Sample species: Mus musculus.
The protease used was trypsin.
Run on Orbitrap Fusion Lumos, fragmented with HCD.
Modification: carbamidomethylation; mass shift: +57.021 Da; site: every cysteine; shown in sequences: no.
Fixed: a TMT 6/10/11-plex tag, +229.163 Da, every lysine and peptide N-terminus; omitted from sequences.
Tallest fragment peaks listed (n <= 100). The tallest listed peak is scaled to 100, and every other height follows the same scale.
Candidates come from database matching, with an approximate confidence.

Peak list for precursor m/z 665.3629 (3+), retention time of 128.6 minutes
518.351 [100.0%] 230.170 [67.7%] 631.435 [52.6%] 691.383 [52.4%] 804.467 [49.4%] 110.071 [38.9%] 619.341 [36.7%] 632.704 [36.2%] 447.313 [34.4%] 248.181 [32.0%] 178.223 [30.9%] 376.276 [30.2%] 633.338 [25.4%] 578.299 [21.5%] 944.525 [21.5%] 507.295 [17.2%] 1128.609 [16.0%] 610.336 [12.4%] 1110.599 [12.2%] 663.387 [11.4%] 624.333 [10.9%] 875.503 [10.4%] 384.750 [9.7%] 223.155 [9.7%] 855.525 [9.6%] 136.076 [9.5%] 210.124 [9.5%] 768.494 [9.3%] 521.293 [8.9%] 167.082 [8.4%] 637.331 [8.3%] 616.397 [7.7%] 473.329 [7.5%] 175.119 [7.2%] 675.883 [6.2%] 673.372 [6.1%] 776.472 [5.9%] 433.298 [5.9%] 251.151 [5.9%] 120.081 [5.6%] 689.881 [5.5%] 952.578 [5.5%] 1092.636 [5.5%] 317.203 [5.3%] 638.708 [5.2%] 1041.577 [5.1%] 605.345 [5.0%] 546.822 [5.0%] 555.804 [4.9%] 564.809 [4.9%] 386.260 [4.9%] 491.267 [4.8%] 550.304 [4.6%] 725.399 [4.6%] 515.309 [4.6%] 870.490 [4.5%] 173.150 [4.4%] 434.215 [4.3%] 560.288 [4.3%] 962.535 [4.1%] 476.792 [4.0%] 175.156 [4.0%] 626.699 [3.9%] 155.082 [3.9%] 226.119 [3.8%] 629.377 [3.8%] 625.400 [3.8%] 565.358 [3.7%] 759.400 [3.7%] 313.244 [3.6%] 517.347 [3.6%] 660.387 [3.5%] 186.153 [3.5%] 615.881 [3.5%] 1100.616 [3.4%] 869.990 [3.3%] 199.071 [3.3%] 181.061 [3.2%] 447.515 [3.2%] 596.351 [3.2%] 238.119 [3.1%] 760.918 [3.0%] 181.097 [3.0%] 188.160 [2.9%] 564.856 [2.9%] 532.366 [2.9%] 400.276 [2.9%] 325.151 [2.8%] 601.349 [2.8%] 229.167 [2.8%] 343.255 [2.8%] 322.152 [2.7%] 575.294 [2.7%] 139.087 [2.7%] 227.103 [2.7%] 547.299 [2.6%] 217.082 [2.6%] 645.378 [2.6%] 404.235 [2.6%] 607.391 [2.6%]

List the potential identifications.
SSSSLLAS[+79.9663]PSHIAAK
P(correct): 0.99

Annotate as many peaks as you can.
376.276 y1; 447.313 y2; 518.351 y3; 631.435 y4; 768.494 y5; 384.750 y5++; 855.525 y6; 952.578 y7; 476.792 y7++; 560.288 y8++; 317.203 b1; 404.235 b2; 491.267 b3; 578.299 b4; 691.383 b5; 804.467 b6; 875.503 b7; 1092.636 y9-H3PO4; 546.822 y9-H3PO4++; 673.372 b5-H2O; 944.525 b8-H3PO4; 1041.577 b9-H3PO4; 1128.609 b10-H3PO4; 633.338 b11-H3PO4++; 689.881 b12-H3PO4++; 725.399 b13-H3PO4++; 760.918 b14-H3PO4++; 550.304 a4; 663.387 a5; 776.472 a6; 632.704 parent-H3PO4+++; 223.155 internal HI-CO; 251.151 internal HI; 322.152 internal PSH; 110.071 H immonium; 230.170 cleaved tag

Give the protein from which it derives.
Extended synaptotagmin-2 (Esyt2, Q3TZZ7), residues 660 to 674.

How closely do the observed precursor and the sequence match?
That is an error of +0.9 ppm, since the calculated m/z is 665.3623.

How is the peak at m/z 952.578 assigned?
That's y7 at m/z 952.578, in other words the last 7 residues (PSHIAAK), charge 1+.